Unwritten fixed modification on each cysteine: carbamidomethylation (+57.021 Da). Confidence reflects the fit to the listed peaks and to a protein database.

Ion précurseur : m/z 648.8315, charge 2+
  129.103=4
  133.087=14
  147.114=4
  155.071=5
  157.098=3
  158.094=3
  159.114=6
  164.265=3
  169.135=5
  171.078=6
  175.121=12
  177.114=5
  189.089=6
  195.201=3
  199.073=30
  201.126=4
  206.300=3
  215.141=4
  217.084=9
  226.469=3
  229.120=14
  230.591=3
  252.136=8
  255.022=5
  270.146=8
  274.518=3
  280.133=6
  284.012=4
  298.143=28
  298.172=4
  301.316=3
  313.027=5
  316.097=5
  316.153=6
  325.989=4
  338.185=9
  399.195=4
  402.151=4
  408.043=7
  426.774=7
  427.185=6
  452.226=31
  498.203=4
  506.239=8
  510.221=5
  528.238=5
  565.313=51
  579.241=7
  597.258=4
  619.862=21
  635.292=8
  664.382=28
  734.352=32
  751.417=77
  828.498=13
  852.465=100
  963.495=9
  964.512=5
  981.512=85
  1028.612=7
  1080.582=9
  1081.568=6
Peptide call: ESVETSVLNYR [99%]
Modified residues: none
Calculated mass: 1295.6357 Da
Error: +9.8 ppm
Intensity explained: 66%
Backbone bonds with an ion: 9 of 10
Residues the ladder does not order: E1-S2
Annotation:
175.121: y1
338.185: y2
452.226: y3
565.313: y4
664.382: y5
751.417: y6
852.465: y7
981.512: y8
1080.582: y9
217.084: b2
316.153: b3
158.094: y1-NH3
963.495: y8-H2O
199.073: b2-H2O
298.143: b3-H2O
427.185: b4-H2O
528.238: b5-H2O
189.089: a2
201.126: int VE-CO
229.120: int VE

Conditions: Origin (species): Homo sapiens. Fragment ions were generated by HCD.